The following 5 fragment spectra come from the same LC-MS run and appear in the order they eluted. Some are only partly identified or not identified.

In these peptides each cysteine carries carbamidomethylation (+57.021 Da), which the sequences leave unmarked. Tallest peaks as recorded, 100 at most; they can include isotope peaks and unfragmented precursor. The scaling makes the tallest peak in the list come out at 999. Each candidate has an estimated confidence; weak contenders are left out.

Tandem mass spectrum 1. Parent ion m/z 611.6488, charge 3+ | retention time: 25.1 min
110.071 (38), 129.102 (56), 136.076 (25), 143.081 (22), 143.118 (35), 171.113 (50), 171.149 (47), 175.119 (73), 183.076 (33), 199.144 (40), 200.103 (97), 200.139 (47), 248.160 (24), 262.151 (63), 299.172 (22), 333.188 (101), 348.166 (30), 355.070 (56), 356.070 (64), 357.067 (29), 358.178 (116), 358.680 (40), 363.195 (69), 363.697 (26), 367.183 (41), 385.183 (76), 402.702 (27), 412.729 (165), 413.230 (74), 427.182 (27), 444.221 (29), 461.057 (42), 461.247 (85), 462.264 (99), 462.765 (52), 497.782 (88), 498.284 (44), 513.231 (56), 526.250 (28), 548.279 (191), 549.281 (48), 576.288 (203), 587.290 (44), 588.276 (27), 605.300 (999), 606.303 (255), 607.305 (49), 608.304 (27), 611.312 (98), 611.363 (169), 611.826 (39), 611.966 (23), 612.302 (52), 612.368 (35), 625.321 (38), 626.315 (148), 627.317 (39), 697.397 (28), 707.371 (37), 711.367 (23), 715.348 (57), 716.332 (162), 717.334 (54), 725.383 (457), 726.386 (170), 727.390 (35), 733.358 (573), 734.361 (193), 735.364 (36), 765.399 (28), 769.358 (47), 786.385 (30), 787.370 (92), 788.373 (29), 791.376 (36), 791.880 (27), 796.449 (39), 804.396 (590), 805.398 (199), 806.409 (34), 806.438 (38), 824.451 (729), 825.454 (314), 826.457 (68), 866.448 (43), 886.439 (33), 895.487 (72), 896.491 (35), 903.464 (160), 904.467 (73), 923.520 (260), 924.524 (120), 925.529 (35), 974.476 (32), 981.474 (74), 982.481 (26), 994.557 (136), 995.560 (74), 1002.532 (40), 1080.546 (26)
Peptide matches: none found

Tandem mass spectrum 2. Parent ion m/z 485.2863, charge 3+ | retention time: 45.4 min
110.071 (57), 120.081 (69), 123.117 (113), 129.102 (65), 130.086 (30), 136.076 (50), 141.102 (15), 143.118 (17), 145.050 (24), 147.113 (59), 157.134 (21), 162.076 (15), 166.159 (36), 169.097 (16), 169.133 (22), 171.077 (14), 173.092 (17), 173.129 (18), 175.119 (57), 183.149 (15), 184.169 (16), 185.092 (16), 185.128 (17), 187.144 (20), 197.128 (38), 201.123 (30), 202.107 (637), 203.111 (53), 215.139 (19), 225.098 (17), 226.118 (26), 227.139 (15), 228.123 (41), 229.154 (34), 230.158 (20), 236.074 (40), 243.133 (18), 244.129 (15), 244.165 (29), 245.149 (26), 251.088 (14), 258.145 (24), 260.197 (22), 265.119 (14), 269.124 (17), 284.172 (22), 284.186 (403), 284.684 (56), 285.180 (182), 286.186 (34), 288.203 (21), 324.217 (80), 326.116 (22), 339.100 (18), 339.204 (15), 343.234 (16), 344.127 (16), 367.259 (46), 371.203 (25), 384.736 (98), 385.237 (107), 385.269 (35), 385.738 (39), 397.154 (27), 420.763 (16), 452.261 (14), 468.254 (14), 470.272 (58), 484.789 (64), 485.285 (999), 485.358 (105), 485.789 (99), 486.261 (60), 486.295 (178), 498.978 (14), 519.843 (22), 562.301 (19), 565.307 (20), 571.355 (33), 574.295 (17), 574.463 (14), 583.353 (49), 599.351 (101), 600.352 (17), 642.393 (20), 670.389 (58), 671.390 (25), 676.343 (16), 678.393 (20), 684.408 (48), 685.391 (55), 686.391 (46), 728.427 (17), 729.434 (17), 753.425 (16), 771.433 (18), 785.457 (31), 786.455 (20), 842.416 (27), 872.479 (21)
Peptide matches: unknown
Part of the spectrum fits: RLESIATTLVSHK (3+, m/z 485.62): y1 147.113, y2 284.172, y3 371.203, y4 470.272, y5 583.353, b5 599.351, b6 670.389, y6 684.408, b7 771.433, b8 872.479

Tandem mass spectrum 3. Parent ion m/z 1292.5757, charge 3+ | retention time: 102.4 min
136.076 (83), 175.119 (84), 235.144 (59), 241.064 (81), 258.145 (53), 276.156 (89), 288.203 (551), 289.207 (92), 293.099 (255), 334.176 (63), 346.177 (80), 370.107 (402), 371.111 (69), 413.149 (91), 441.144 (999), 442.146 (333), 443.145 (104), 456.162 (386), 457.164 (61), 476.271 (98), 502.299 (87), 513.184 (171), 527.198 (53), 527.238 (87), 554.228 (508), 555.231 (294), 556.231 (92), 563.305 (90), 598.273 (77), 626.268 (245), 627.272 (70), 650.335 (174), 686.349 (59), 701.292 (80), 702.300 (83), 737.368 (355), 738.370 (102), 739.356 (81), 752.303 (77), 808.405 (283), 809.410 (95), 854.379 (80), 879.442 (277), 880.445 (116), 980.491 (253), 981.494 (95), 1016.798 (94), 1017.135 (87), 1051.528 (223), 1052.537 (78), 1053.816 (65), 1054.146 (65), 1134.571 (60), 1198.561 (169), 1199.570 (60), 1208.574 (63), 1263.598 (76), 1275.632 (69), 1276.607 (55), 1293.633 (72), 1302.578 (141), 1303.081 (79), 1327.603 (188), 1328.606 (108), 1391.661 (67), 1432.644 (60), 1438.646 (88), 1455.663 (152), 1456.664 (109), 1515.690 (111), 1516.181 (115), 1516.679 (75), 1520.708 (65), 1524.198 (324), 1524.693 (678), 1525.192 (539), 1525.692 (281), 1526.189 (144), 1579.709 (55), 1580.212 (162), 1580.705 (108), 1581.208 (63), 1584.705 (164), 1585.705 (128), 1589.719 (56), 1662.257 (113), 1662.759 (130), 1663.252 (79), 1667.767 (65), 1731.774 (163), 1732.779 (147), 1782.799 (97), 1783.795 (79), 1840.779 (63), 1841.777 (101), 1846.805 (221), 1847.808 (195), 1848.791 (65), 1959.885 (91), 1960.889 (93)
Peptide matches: none found

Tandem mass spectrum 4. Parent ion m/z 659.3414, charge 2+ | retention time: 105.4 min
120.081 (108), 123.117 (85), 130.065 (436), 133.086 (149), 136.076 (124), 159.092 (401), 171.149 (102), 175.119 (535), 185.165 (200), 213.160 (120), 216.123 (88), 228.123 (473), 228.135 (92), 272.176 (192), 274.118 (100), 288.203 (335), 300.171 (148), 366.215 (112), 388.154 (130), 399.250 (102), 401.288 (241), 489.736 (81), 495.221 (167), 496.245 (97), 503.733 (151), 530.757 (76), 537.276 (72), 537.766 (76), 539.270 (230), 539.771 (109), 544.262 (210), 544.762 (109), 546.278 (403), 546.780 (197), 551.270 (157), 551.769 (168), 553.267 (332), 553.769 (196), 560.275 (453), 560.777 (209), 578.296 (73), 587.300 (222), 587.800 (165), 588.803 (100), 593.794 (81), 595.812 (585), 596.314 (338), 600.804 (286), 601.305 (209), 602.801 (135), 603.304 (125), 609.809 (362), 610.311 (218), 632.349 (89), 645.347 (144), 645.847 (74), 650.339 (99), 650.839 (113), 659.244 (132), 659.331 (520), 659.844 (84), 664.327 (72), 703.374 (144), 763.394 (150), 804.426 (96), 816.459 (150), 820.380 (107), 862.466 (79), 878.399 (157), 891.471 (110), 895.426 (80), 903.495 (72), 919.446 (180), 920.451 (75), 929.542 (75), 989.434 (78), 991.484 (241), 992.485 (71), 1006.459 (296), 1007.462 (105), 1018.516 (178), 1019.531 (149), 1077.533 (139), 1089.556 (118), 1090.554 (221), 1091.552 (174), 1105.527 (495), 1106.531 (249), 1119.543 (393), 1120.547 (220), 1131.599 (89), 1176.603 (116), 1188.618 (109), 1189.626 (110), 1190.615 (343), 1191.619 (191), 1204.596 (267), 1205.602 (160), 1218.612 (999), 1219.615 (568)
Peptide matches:
  LVKEAFQDDPR, 0.30
Explained peaks:
- 120.081: imm(F)
- 175.119: y1
- 185.165: a2
- 213.160: b2
- 544.262: y9-H2O++
- 544.762: y9-H2O++ isotope
- 553.267: y9++
- 553.769: y9++ isotope
- 593.794: y10-H2O++
- 602.801: y10++
- 603.304: y10++ isotope
- 650.339: parent-H2O++
- 650.839: parent-H2O++ isotope
- 816.459: b7
- 1105.527: y9
- 1106.531: y9 isotope
- 1204.596: y10
- 1205.602: y10 isotope

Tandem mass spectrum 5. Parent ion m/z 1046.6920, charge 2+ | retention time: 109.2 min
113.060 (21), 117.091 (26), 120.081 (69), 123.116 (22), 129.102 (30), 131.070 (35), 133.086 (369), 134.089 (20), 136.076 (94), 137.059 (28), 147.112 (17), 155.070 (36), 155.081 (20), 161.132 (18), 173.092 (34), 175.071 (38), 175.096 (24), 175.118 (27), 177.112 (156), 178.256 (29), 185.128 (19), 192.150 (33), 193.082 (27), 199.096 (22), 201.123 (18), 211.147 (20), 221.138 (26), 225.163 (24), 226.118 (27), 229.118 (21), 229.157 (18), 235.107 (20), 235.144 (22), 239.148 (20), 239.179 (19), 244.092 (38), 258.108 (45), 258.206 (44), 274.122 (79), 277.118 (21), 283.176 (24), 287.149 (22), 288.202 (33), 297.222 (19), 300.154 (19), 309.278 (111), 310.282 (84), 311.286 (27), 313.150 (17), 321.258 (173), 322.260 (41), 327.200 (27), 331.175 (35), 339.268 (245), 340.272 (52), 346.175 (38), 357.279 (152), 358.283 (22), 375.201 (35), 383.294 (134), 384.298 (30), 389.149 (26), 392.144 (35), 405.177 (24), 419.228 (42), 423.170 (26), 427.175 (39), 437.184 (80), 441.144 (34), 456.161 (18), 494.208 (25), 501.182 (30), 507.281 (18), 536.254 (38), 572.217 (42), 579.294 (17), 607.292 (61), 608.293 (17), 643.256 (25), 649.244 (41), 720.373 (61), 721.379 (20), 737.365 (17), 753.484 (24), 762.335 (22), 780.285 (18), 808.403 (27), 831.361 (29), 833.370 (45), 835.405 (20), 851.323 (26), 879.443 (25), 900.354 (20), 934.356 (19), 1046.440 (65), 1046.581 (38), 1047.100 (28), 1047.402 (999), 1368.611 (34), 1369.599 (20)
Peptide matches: none found

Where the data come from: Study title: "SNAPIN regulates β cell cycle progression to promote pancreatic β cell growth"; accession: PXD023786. Origin (species): Mus musculus. Sample details: strain: Min6; material: pancreatic beta cell line cells; treatment: anti-Flag pull-down; extract: Flag immunoprecipitation eluate. The enzyme used for digestion was trypsin. Instrument: Orbitrap Fusion Lumos; fragmentation: HCD.